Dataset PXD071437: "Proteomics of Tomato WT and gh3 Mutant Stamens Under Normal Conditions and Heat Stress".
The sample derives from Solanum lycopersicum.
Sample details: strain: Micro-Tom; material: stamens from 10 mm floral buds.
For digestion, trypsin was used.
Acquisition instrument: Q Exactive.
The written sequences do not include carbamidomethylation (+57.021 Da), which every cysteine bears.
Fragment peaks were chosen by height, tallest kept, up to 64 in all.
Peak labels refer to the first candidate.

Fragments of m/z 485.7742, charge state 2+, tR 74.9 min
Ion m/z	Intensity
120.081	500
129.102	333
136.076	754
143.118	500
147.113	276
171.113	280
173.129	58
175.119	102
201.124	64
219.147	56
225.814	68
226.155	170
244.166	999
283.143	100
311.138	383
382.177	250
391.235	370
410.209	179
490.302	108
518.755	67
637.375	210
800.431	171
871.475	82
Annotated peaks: 120.081 = F immonium; 129.102 = y1-H2O; 136.076 = Y immonium; 143.118 = a2; 147.113 = y1; 171.113 = b2; 226.155 = y2-H2O; 244.166 = y2; 283.143 = internal-YF-CO; 311.138 = internal-YF; 382.177 = internal-AYF; 391.235 = y3; 410.209 = internal-YFV; 490.302 = y4; 637.375 = y5; 800.431 = y6; 871.475 = y7
ID: VAYFVFPK, probability 99%
Modifications: none
Monoisotopic mass: 969.5324 Da
Precursor mass error: +1.5 ppm
Intensity explained: 93%
Backbone bonds with an ion: 7 of 7
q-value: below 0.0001
Observed mass: 969.534 Da